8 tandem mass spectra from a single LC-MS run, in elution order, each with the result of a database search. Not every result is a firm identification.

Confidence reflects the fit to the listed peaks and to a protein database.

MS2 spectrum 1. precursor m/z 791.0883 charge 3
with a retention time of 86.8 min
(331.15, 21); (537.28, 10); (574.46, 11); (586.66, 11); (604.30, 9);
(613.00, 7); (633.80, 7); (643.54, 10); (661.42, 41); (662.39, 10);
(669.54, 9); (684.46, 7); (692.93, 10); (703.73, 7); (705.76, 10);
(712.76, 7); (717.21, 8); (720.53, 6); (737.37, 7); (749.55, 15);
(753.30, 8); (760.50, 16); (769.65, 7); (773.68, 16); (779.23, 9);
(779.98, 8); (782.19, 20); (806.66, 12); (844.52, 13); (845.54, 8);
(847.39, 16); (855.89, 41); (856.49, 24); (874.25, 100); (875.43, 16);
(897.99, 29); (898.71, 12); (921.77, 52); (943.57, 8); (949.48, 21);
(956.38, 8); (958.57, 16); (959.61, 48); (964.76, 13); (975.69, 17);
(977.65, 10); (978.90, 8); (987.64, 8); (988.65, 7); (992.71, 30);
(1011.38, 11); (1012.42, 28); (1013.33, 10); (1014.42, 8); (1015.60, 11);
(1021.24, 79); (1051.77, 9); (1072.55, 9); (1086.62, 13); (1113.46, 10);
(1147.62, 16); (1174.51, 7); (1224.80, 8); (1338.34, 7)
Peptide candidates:
#1 [Carbamidomethyl]-VTIVEKGNLGGVC[Carbamidomethyl]LNVGC[Carbamidomethyl]IPSK [toss-up]
#2 VTIVEK[Carbamidomethyl]GNLGGVC[Carbamidomethyl]LNVGC[Carbamidomethyl]IPSK [long shot]
#3 VTIVE[Carbamidomethyl]KGNLGGVC[Carbamidomethyl]LNVGC[Carbamidomethyl]IPSK [long shot]
Same sequence; the site is what is uncertain.
Identified fragments for the leading candidate: 331.15 [y(3)+], 574.46 [y(10)++], 604.30 [y(5)+], 613.00 [b(12)++], 661.42 [y(6)+], 662.39 [y(6)+ iso1], 692.93 [b(13)++], 705.76 [y(20)+++], 737.37 [y(14)++], 749.55 [b(14)++], 760.50 [y(7)+], 806.66 [b(15)++], 855.89 [b(16)++], 874.25 [y(8)+], 875.43 [y(8)+ iso1], 898.71 [b(8)+], 964.76 [b(18)++], 987.64 [y(9)+], 1021.24 [b(19)++], 1113.46 [b(21)++], 1147.62 [y(10)+], 1224.80 [b(12)+]

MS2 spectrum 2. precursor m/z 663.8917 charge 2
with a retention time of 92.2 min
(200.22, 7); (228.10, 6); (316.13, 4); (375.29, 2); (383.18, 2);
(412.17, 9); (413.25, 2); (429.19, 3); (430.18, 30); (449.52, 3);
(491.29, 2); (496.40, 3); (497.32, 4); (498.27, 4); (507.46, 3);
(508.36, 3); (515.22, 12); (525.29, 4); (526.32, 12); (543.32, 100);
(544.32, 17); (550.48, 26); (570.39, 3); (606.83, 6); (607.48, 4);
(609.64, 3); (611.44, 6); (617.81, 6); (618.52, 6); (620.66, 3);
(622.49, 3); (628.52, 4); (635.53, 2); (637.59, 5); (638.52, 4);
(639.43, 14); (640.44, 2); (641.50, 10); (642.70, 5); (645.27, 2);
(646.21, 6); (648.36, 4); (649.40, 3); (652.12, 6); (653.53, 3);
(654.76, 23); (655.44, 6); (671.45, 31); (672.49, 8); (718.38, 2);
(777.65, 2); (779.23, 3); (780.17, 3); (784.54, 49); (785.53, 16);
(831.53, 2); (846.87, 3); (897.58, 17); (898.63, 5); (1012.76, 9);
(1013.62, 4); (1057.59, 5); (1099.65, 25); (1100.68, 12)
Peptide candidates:
#1 [Carbamidomethyl]-GLSDILKPALSR [likely]
Identified fragments: 200.22 [a(2)+], 228.10 [b(2)+], 375.29 [y(3)+], 412.17 [b(4)-H2O+], 413.25 [b(4)-H2O+ iso1], 429.19 [y(4)-NH3+], 430.18 [b(4)+], 515.22 [a(5)+], 526.32 [y(5)-NH3+ or b(5)-NH3+], 543.32 [y(5)+ or b(5)+], 550.48 [y(10)++], 653.53 [y(6)-H2O+], 654.76 [parent-H2O++], 671.45 [y(6)+], 672.49 [y(6)+ iso1], 784.54 [y(7)+], 785.53 [y(7)+ iso1], 897.58 [y(8)+], 898.63 [y(8)+ iso1], 1012.76 [y(9)+], 1013.62 [y(9)+ iso1], 1099.65 [y(10)+], 1100.68 [y(10)+ iso1]

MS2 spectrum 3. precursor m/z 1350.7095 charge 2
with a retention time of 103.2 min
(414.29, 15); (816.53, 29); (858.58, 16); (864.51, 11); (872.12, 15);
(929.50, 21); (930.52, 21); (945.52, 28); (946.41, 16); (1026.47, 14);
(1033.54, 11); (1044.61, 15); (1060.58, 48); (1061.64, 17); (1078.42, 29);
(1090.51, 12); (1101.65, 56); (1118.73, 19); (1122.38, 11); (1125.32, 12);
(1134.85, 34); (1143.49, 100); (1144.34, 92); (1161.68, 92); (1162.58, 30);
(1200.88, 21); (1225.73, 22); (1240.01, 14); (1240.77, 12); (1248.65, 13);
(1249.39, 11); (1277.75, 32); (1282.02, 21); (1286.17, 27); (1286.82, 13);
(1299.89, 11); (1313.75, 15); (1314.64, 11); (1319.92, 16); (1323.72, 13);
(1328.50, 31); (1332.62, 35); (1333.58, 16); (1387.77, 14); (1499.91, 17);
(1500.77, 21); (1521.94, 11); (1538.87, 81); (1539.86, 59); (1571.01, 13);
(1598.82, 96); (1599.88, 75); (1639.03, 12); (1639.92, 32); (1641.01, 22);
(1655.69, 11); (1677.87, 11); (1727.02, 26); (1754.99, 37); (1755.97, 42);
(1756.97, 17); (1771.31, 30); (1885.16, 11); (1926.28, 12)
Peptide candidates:
#1 HRETYEIMTPQLVGVSTTELPLGK isolated at M+1 [very likely]
#2 HRETYEIMTPQ[Deamidated]LVGVSTTELPLGK [long shot]
The extra dalton could be deamidation or an isotope peak.
Modified residues: none
Molecular formula: C119H195N31O38S
Protein match: 2-isopropylmalate synthase (leuA, A6QIQ3)
Position in protein: 307-330
Protein's organism: Staphylococcus aureus
Identified fragments for the leading candidate: 414.29 [y(4)+], 816.53 [b(6)+], 858.58 [y(8)+], 929.50 [b(7)+], 945.52 [y(9)+], 946.41 [y(9)+ iso1], 1044.61 [y(10)+], 1060.58 [b(8)+], 1061.64 [b(8)+ iso1], 1101.65 [y(11)+], 1143.49 [b(9)-H2O+ or b(20)++], 1161.68 [b(9)+], 1162.58 [b(9)+ iso1], 1200.88 [y(12)+], 1282.02 [y(23)++], 1313.75 [y(13)+], 1314.64 [y(13)+ iso1], 1499.91 [b(12)+], 1521.94 [y(15)-NH3+], 1538.87 [y(15)+], 1539.86 [y(15)+ iso1], 1598.82 [b(13)+], 1599.88 [b(13)+ iso1], 1639.92 [y(16)+], 1641.01 [y(16)+ iso1], 1655.69 [b(14)+], 1754.99 [b(15)+], 1755.97 [b(15)+ iso1]

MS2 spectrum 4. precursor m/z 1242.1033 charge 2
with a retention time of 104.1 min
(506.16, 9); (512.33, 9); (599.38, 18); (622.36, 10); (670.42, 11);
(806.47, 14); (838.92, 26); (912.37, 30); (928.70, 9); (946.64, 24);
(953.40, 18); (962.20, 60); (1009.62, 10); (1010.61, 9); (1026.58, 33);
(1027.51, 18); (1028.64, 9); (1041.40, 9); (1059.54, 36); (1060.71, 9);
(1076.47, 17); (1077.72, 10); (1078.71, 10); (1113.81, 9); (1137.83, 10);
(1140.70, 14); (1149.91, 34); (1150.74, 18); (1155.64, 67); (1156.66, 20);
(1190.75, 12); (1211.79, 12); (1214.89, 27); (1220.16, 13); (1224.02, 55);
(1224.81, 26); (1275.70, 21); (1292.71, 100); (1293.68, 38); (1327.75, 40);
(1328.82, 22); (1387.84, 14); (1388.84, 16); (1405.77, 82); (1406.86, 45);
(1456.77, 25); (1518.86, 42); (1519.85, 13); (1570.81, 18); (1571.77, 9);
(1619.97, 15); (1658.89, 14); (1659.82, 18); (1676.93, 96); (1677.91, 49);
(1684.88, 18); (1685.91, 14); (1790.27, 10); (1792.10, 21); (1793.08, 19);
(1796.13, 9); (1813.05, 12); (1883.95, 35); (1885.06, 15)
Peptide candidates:
#1 AIFLDMDGTILHENNQASTYTK isolated at M+1 [near certain]
Modified residues: none
Molecular formula: C108H168N28O37S
Protein match: Haloacid dehalogenase-like hydrolase (NWMN_2054, A0A0H3K9Q4)
Position in protein: 6-27
Protein's organism: Staphylococcus aureus
Identified fragments: 512.33 [y(4)+], 599.38 [y(5)+], 670.42 [y(6)+], 806.47 [b(7)+], 838.92 [y(15)++], 946.64 [b(9)-H2O+], 962.20 [y(17)++], 1009.62 [y(9)-NH3+], 1026.58 [y(9)+], 1027.51 [y(9)+ iso1], 1059.54 [b(10)-H2O+], 1060.71 [b(10)-H2O+ iso1], 1149.91 [y(20)++], 1155.64 [y(10)+], 1156.66 [y(10)+ iso1], 1190.75 [b(11)+], 1292.71 [y(11)+], 1293.68 [y(11)+ iso1], 1327.75 [b(12)+], 1328.82 [b(12)+ iso1], 1405.77 [y(12)+], 1406.86 [y(12)+ iso1], 1456.77 [b(13)+], 1518.86 [y(13)+], 1519.85 [y(13)+ iso1], 1570.81 [b(14)+], 1571.77 [b(14)+ iso1], 1619.97 [y(14)+], 1658.89 [y(15)-H2O+], 1676.93 [y(15)+], 1677.91 [y(15)+ iso1], 1684.88 [b(15)+], 1685.91 [b(15)+ iso1], 1813.05 [b(16)+], 1883.95 [b(17)+], 1885.06 [b(17)+ iso1]

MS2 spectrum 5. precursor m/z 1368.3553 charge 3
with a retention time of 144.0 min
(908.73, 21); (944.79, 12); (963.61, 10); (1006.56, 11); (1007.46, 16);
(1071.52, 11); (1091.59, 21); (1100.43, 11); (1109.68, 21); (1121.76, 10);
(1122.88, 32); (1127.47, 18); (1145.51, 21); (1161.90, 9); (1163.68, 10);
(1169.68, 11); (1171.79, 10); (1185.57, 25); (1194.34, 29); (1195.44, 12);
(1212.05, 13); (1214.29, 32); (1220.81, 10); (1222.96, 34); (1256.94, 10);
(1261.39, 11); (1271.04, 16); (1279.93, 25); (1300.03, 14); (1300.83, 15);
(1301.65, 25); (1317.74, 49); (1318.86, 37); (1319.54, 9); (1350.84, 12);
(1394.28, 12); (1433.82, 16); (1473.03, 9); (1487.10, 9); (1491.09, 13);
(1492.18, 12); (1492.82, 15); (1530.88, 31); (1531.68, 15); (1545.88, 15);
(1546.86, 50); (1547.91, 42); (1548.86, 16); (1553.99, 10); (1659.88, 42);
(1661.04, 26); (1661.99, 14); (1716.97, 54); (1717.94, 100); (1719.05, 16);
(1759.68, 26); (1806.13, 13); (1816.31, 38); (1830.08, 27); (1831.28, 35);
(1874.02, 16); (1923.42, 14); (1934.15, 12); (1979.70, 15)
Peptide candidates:
#1 SGTLTYEAVHQLTEEGIGQTTAVGIGGDPVN[Deamidated]GTNFIDVLK [toss-up]
#2 SGTLTYEAVHQLTEEGIGQTTAVGIGGDPVNGTN[Deamidated]FIDVLK [long shot]
Same sequence; the site is what is uncertain.
Protein match: Succinate--CoA ligase [ADP-forming] subunit alpha (sucD, P66866)
Position in protein: 154-193
Protein's organism: Staphylococcus aureus
Identified fragments for the leading candidate: 908.73 [y(18)++], 1006.56 [y(9)+], 1121.76 [y(10)+], 1169.68 [b(11)-H2O+], 1194.34 [y(24)++ or b(23)++], 1220.81 [y(11)+], 1222.96 [y(25)++ or b(24)++], 1300.83 [b(12)+], 1317.74 [y(12)+], 1318.86 [y(12)+ iso1], 1530.88 [b(14)+], 1531.68 [b(14)+ iso1], 1546.86 [y(15)+], 1547.91 [y(15)+ iso1], 1659.88 [b(15)+ or y(16)+], 1716.97 [y(17)+], 1830.08 [b(17)+], 1831.28 [b(17)+ iso1]

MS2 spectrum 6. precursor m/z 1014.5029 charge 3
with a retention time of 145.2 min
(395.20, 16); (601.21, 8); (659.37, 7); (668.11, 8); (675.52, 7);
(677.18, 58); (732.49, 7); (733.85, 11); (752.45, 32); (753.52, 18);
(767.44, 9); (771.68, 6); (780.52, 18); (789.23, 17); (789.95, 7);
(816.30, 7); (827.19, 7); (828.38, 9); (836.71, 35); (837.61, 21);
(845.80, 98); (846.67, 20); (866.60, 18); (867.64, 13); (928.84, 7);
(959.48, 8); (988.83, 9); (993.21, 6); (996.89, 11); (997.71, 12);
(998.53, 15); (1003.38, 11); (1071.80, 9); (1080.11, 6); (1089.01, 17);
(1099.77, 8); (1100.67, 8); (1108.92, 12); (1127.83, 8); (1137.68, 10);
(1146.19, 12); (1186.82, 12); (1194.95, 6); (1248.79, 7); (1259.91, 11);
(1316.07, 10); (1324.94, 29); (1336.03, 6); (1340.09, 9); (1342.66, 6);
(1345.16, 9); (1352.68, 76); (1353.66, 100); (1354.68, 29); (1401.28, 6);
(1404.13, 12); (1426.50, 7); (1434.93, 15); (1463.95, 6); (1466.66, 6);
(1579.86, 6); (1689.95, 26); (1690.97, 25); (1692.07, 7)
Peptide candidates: no confident match

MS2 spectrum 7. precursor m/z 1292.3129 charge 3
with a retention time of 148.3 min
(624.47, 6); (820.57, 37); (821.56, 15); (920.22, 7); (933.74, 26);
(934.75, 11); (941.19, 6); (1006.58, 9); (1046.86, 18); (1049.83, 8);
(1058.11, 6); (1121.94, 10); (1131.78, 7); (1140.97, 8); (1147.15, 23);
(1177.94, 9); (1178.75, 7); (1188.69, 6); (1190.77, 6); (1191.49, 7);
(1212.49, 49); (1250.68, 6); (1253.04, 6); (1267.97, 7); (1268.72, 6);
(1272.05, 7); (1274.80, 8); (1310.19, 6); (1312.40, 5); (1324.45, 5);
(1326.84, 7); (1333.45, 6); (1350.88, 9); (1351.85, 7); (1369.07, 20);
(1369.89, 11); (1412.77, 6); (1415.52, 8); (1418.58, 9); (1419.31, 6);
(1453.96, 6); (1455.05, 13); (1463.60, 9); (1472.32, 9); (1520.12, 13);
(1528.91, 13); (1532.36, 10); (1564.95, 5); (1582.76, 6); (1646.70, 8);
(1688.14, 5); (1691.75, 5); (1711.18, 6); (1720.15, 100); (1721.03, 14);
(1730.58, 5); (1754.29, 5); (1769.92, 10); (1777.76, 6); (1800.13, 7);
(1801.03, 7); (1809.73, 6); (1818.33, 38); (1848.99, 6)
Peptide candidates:
#1 QLPVPMM[Oxidation]NIVNGGSHSDAPIAFQ[Deamidated]EFMILPVGATTFK [toss-up]
#2 QLPVPM[Oxidation]MNIVNGGSHSDAPIAFQ[Deamidated]EFMILPVGATTFK [long shot]
#3 QLPVPM[Oxidation]MNIVN[Deamidated]GGSHSDAPIAFQEFMILPVGATTFK [long shot]
Same sequence; the site is what is uncertain.
Protein match: Enolase (eno, A6QF85)
Position in protein: 143-178
Protein's organism: Staphylococcus aureus
Identified fragments for the leading candidate: 624.47 [y(6)+], 820.57 [y(8)+], 821.56 [y(8)+ iso1], 933.74 [y(9)+], 934.75 [y(9)+ iso1], 1046.86 [y(10)+], 1140.97 [y(32)-H2O+++], 1177.94 [y(11)+], 1178.75 [y(11)+ iso1], 1350.88 [b(13)-NH3+], 1351.85 [b(13)-NH3+ iso1], 1369.07 [y(26)++], 1415.52 [b(26)++], 1418.58 [y(27)++], 1453.96 [y(13)+], 1455.05 [b(14)+], 1564.95 [y(14)-H2O+]

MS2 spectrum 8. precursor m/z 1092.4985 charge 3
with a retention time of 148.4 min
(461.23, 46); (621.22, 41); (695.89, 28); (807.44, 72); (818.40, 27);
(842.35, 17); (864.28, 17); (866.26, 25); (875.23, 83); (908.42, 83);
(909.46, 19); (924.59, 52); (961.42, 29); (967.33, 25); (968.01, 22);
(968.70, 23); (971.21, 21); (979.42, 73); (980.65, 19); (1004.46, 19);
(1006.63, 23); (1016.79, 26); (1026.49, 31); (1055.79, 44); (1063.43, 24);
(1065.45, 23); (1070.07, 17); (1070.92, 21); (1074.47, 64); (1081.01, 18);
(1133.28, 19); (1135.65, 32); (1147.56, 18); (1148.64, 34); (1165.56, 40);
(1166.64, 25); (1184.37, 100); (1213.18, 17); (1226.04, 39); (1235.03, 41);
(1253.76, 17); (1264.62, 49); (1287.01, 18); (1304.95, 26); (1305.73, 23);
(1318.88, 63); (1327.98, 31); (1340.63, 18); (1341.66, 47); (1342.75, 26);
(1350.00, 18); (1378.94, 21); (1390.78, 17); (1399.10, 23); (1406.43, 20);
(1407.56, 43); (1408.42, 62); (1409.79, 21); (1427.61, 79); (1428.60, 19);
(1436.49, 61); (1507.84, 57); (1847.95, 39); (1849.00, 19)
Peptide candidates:
#1 VTDADFDSK[Carboxymethyl]VESGVQLVDFWATWC[Carbamidomethyl]GPC[Carbamidomethyl]K [long shot]
Identified fragments: 461.23 [y(4)+], 621.22 [y(5)+], 807.44 [y(6)+], 908.42 [y(7)+], 909.46 [y(7)+ iso1], 961.42 [y(8)-H2O+], 979.42 [y(8)+], 1055.79 [b(19)++], 1070.92 [y(18)++], 1147.56 [y(9)-H2O+], 1165.56 [y(9)+], 1166.64 [y(9)+ iso1], 1184.37 [b(21)++], 1213.18 [y(20)++], 1235.03 [b(22)++], 1327.98 [b(23)++], 1399.10 [b(24)-H2O++], 1408.42 [b(24)++], 1427.61 [y(11)+], 1428.60 [y(11)+ iso1]

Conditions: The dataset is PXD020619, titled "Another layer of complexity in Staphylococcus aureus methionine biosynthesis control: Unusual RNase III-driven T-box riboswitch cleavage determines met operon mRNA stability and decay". Sample origin: Staphylococcus aureus subsp. aureus str. Newman. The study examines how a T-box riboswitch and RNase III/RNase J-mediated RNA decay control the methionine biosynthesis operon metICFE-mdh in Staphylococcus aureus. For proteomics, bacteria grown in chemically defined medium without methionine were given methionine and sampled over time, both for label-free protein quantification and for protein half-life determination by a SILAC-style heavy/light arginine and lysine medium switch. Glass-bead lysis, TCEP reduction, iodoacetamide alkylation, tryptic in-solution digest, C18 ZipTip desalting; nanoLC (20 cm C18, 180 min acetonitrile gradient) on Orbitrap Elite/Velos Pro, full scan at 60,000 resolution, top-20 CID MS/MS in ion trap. Conditions of this sample: strain: Newman; material: cells; medium: chemically defined medium without methionine; treatment: methionine addition after methionine deprivation; dose: 10 mM methionine; time: 240 min after methionine addition; method: Orbitrap Elite, label-free. Peptides were produced with trypsin as the protease. Peptide fragmentation: CID. Fragment tolerance: 0.5 m/z.